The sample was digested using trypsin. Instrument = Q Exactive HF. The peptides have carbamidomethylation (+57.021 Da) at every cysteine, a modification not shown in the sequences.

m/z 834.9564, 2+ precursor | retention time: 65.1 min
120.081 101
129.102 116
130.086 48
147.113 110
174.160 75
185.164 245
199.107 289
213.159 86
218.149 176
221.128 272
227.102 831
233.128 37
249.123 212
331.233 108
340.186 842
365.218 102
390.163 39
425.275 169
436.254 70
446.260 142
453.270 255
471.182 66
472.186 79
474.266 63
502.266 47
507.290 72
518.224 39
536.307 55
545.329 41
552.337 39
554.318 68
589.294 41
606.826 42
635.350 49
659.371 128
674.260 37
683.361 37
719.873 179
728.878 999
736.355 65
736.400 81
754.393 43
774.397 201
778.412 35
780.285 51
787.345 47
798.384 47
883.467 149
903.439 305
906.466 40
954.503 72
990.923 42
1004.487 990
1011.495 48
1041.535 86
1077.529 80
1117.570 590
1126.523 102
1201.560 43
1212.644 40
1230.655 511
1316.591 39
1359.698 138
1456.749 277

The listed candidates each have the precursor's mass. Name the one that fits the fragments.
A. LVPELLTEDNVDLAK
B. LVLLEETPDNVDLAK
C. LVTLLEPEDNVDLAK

A, i.e. LVPELLTEDNVDLAK. Ion matches (b and y): 17 for A, 11 for B and 12 for C.

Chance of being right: 99%
Peak labels: y1-H2O 129.102; y1-NH3 130.086; y1 147.113; a2 185.164; int(PE-CO) 199.107; b2 213.159; y2 218.149; int(PE) 227.102; y3 331.233; int(PEL) 340.186; y4 446.260; int(PELL) 453.270; y5 545.329; b5 552.337; int(PELLT) 554.318; y11-H2O²⁺ 606.826; y6 659.371; int(PELLTE) 683.361; y13-H2O²⁺ 719.873; y13²⁺ 728.878; y7 774.397; y14²⁺ 778.412; y8 903.439; y9 1004.487; y10 1117.570; y11-H2O 1212.644; y11 1230.655; y12 1359.698; y13 1456.749
Probably co-isolated: TFIGTPYEQM(ox)DCSAFTQAAFAK, charge 3, m/z 834.04; its peaks: b2 249.123; y3 365.218; y4 436.254; y5 507.290; y6 635.350; y7 736.400; y8 883.467; y9 954.503; y10 1041.535; y11 1201.560; y12 1316.591